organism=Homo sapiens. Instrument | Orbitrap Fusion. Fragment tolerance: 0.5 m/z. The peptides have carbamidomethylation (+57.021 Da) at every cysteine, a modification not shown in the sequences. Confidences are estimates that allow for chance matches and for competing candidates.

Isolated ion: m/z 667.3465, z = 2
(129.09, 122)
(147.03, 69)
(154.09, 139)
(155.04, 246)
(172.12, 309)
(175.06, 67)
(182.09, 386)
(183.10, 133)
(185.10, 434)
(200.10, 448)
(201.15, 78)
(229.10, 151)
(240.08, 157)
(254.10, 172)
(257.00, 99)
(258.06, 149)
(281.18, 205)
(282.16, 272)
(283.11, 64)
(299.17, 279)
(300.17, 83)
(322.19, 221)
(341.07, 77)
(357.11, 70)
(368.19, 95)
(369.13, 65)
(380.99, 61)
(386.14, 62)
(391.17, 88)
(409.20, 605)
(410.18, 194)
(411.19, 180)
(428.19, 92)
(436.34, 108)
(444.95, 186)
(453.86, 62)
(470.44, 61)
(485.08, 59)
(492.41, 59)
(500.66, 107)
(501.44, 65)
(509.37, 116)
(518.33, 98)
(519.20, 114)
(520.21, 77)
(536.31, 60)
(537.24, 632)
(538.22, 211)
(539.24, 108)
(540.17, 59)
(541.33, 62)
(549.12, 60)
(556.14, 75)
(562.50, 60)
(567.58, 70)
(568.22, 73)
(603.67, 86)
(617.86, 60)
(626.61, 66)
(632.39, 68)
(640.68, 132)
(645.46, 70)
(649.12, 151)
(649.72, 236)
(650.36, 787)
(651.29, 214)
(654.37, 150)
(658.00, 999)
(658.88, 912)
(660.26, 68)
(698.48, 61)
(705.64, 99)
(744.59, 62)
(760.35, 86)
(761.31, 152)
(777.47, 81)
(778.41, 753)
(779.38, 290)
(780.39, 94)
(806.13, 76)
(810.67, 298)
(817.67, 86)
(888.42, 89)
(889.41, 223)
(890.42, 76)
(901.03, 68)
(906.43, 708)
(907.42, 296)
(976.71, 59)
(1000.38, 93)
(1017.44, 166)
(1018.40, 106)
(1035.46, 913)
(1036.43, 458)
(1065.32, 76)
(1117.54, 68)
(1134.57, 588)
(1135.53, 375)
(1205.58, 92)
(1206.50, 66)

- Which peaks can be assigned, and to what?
  185.10  y1 +R(+10)
322.19  y2 +H
409.20  y3 +S
537.24  y4 +Q
650.36  y5 +I
778.41  y6 +Q
906.43  y7 +Q
453.86  y7++
1035.46  y8 +E
518.33  y8++
1134.57  y9 +V
1205.58  y10 +A
200.10  b2 +QA
299.17  b3 +V
428.19  b4 +E
556.14  b5 +Q
391.17  y3-H2O
519.20  y4-H2O
632.39  y5-H2O
760.35  y6-H2O
888.42  y7-H2O
889.41  y7-NH3
1117.54  y9-NH3
182.09  b2-H2O
281.18  b3-H2O
282.16  b3-NH3
172.12  a2
658.00  prec-H2O++
651.29  y5 isotope
890.42  y7-NH3 isotope
1036.43  y8 isotope
1135.53  y9 isotope
1206.50  y10 isotope

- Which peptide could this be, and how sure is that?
  QAVEQQIQSHR(+10) 0.99

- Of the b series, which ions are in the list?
  b2, b3, b4 and b5.

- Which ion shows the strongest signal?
  m/z 658.00, ion prec-H2O++, the whole peptide after loss of water.

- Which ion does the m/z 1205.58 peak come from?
  The peak at m/z 1205.58 is assigned to y10, which represents the last 10 residues (AVEQQIQSHR), charge 1+.